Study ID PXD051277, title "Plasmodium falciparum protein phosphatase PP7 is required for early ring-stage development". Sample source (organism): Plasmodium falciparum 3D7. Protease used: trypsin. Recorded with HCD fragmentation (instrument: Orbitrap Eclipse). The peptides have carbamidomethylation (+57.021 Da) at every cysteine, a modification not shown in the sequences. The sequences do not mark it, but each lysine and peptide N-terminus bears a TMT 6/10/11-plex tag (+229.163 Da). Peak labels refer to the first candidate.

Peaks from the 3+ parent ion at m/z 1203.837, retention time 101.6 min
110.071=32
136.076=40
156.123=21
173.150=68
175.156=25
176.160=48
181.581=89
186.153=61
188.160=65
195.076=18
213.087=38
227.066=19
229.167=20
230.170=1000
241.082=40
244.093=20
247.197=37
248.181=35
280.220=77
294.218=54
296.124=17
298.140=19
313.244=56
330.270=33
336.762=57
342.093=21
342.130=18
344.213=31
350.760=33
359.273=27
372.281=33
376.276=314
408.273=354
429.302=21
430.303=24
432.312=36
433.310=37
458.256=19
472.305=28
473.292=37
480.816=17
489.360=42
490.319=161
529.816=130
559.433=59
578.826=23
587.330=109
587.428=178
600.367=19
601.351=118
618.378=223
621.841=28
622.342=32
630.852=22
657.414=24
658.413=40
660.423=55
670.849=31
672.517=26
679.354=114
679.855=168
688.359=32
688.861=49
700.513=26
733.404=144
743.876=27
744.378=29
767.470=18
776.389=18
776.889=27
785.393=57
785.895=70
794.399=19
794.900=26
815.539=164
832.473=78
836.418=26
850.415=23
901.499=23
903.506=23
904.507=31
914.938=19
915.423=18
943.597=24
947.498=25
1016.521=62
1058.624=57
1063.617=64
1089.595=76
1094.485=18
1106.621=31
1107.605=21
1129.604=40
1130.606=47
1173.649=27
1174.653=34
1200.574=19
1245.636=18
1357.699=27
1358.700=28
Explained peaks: 230.170 [cleaved tag], 408.273 [b3^2], 376.276 [y1], 618.378 [y3], 587.428 [b1], 679.855 [b8-98^2 isotope], 815.539 [b3], 490.319 [y2], 733.404 [y4], 529.816 [b5^2], 601.351 [y3-17], 679.354 [b8-98^2], 587.330 [b6^2], 832.473 [y5], 1016.521 [y7-98], 559.433 [a1], 1058.624 [b5], 294.218 [b1^2], 1130.606 [y8-98 isotope], 1129.604 [y8-98], 473.292 [y2-17], 1174.653 [b6 isotope], 350.760 [b2^2], 622.342 [b7-98^2 isotope], 744.378 [b9-98^2 isotope], 621.841 [b7-98^2], 472.305 [b4^2], 1358.700 [b8-98 isotope], 1173.649 [b6], 743.876 [b9-98^2], 1357.699 [b8-98], 700.513 [b2], 672.517 [a2], 947.498 [y6], 943.597 [b4], 244.093 [internal DQ], 600.367 [y3-18]
First choice: KIDQDDS[Phospho]DET[Phospho]EEEDDLS[Phospho]DVDQNK 0.95
Mods: phosphorylation on S7, phosphorylation on T10 and phosphorylation on S17
Share of listed intensity explained: 65%
Bonds covered: 12 of 22
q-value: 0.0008
Source protein: non-specific serine/threonine protein kinase (PF3D7_0302100, O77306)
Protein's organism: Plasmodium falciparum
Order not shown by the fragments: S7-S17